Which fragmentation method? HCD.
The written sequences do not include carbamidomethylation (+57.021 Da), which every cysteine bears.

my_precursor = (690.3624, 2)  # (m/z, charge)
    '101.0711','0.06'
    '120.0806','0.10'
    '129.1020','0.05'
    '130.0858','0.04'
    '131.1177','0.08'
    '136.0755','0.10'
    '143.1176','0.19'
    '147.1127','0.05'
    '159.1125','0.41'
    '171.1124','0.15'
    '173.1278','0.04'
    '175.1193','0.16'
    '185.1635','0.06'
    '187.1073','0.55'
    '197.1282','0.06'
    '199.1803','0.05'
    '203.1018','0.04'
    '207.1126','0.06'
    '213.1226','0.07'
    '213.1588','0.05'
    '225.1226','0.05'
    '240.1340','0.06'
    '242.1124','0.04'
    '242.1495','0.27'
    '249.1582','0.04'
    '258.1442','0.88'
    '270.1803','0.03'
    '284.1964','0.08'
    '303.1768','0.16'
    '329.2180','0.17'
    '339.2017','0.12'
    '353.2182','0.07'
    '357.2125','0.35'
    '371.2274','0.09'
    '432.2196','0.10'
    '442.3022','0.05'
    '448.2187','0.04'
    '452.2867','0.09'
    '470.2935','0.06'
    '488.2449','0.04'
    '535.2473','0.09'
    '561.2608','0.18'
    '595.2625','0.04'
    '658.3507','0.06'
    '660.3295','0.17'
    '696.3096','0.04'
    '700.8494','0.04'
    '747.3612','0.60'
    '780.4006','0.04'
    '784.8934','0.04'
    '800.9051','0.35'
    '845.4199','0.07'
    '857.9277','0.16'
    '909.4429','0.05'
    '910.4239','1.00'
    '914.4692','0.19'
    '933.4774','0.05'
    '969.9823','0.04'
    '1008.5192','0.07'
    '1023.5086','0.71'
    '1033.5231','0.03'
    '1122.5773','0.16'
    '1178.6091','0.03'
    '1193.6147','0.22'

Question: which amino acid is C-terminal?
Arginine (R)

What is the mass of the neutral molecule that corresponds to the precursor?
The expression (m/z − 1.00728) × 2 evaluates to 1378.710 Da.

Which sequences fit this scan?
1. SVAVLYSVEEQR (prob. 99%)

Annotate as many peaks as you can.
y7+ (910.4239), b3+ (258.1442), y8+ (1023.5086), y6+ (747.3612), b2+ (187.1073), a2+ (159.1125), b4+ (357.2125), y10+ (1193.6147), internal VA-CO (143.1176), y4+ (561.2608), y5+ (660.3295), a4+ (329.2180), y2+ (303.1768), y9+ (1122.5773), y1+ (175.1193), internal VA (171.1124), b4-H2O+ (339.2017), y3+ (432.2196), Y immonium (136.0755), b5-H2O+ (452.2867), internal AVL (284.1964), b3-H2O+ (240.1340), b5+ (470.2935), internal VL-CO (185.1635), Q immonium (101.0711), a5+ (442.3022), internal VL (213.1588), internal VAV (270.1803)

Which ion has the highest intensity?
For m/z 910.4239, the assignment is y7+: the last 7 residues (YSVEEQR), charge 1+.

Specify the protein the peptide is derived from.
Echinoderm microtubule-associated protein-like 2 (EML2, O95834), residues 86 to 97.